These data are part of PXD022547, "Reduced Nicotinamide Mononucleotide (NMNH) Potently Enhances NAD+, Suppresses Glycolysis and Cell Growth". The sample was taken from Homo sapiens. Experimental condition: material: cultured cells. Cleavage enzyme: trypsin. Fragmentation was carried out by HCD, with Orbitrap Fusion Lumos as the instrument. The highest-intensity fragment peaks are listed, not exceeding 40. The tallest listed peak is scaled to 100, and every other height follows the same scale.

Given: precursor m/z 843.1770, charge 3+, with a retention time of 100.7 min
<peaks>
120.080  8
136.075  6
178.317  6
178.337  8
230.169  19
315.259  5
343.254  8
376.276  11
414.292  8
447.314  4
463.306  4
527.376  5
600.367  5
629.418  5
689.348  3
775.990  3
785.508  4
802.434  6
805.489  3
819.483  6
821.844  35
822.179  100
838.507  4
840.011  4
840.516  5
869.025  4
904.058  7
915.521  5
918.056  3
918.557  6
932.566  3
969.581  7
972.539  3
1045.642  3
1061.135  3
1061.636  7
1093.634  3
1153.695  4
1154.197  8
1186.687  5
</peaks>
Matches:
1. (tmt)-IAIYELLFK(tmt)EGVM(ox)VAK(tmt) (prob. 99%)
Error: -0.5 ppm | Matched intensity: 70% | Cleavages seen: 10 of 15 | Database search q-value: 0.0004 | Protein match: Small ribosomal subunit protein eS10 (RPS10, P46783) | Protein's organism: Homo sapiens | Measured neutral mass: 2526.509 Da | Residues whose order the peaks leave open: Y4-E5, F8-E10, G11-V12, M13-V14
Assignments:
* 376.276 = y1
* 447.314 = y2
* 343.254 = b1
* 414.292 = b2
* 527.376 = b3
* 819.483 = b5
* 932.566 = b6
* 1045.642 = b7
* 840.011 = b10++
* 918.056 = b12++
* 629.418 = y4-CH4SO
* 785.508 = y6-CH4SO
* 315.259 = a1
* 821.844 = parent-CH4SO+++
* 120.080 = Imm-F
* 136.075 = Imm-Y
* 230.169 = cleaved tag
* 822.179 = parent-CH4SO+++ isotope
* 840.516 = b10++ isotope